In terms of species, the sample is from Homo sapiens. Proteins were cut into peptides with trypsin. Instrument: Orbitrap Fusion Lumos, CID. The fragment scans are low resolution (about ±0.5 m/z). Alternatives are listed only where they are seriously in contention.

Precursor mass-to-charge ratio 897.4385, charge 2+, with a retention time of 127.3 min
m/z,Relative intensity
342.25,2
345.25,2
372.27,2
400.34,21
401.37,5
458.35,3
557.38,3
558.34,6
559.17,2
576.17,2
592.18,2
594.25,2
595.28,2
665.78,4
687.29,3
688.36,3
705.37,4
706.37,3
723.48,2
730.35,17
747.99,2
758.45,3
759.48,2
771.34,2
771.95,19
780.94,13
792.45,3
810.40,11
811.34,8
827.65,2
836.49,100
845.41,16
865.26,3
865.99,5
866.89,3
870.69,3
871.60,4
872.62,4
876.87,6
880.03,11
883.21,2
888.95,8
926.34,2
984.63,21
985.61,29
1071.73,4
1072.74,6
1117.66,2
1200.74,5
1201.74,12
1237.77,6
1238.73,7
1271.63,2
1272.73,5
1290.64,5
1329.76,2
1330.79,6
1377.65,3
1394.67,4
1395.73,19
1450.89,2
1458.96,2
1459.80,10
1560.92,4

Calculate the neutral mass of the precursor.
From (m/z − 1.00728) × 2 we get 1792.862 Da.

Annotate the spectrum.
594.25 (y5); 723.48 (y6 +E); 810.40 (y7 +S); 1394.67 (y12); 400.34 (b2 +[TMT6plex]-GI); 758.45 (b5 +PNM[Oxidation]); 871.60 (b6 +L); 984.63 (b7 +L); 1071.73 (b8 +S); 1200.74 (b9 +E); 1329.76 (b10 +E); 705.37 (y6-H2O); 792.45 (y7-H2O); 1377.65 (y12-NH3); 372.27 (a2); 730.35 (a5); 401.37 (b2 13C); 811.34 (y7 13C)

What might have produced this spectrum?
{"[TMT6plex]-GIPNM[Oxidation]LLSEEETES": "99%"}

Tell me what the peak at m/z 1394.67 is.
m/z 1394.67 = y12; the last 12 residues (PNMLLSEEETES), charge 1+.

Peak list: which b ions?
b2, b5, b6, b7, b8, b9 and b10.